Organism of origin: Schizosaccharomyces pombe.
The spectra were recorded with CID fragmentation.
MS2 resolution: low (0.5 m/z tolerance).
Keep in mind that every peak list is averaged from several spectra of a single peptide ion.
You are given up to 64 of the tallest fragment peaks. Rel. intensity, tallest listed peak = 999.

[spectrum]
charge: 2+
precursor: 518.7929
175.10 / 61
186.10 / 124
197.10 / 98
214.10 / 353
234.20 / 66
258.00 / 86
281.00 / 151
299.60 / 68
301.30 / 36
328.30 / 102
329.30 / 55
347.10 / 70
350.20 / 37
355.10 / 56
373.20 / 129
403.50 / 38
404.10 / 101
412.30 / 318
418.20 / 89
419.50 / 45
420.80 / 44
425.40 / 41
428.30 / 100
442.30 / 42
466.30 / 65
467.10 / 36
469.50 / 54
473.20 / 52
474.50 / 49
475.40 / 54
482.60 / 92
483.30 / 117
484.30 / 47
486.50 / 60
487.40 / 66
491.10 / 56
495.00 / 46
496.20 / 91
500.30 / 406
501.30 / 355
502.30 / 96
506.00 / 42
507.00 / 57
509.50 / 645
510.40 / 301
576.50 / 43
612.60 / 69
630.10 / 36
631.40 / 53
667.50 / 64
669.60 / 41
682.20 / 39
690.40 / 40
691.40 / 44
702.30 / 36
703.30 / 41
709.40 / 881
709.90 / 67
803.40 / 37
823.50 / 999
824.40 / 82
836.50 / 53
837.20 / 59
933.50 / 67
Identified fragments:
y2: 234.20
y4: 418.20
y5²⁺: 258.00
y7: 709.40
y8: 823.50
y8²⁺: 412.30
b2: 214.10
b3: 328.30
b7: 690.40
b8: 803.40
y7-H2O: 691.40
b2-NH3: 197.10
a2: 186.10
precursor-H2O²⁺: 509.50
y8 iso1: 824.40
Proposed peptide: NVNPPPAISK (0.99)
Calculated monoisotopic mass: 1035.5713 Da | Intensity explained: 51% | Backbone bonds with an ion: 6 of 9 | Source protein: General negative regulator of transcription subunit 2 (not2, P87240) | Stretches of unproven order: N1-V2, S9-K10